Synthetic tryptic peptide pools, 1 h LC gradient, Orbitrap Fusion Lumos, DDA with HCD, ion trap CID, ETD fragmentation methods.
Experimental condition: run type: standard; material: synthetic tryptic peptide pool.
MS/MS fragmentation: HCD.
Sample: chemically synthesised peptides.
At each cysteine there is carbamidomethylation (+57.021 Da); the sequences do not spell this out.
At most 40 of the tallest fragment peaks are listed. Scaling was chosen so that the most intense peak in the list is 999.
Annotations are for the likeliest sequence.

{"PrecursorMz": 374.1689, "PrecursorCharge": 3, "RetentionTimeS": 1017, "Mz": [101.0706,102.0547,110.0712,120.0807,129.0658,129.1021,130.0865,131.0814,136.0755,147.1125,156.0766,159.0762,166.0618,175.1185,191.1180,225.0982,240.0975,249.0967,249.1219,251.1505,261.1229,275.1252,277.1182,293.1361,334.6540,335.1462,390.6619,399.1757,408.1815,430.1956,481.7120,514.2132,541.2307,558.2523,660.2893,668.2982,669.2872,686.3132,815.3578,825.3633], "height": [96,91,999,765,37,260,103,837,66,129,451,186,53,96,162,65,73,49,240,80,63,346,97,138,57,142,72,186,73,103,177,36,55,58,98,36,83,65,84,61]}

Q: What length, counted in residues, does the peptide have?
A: Its length is 9 residues.

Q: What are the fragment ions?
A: y1 at 156.0766; y2 at 293.1361; y3 at 430.1956; y4 at 558.2523; y5 at 686.3132; y6 at 815.3578; y6^2+ at 408.1815; y7^2+ at 481.7120; b2 at 159.0762; y2-H2O at 275.1252; y4-NH3 at 541.2307; y5-NH3 at 669.2872; y5-NH3^2+ at 335.1462; y6-H2O^2+ at 399.1757; a2 at 131.0814; int FE-CO at 249.1219; int FE at 277.1182; imm. Q at 101.0706; imm. E at 102.0547; imm. H at 110.0712; imm. F at 120.0807

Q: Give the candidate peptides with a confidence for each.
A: {"SAFEQQHHH": 0.99}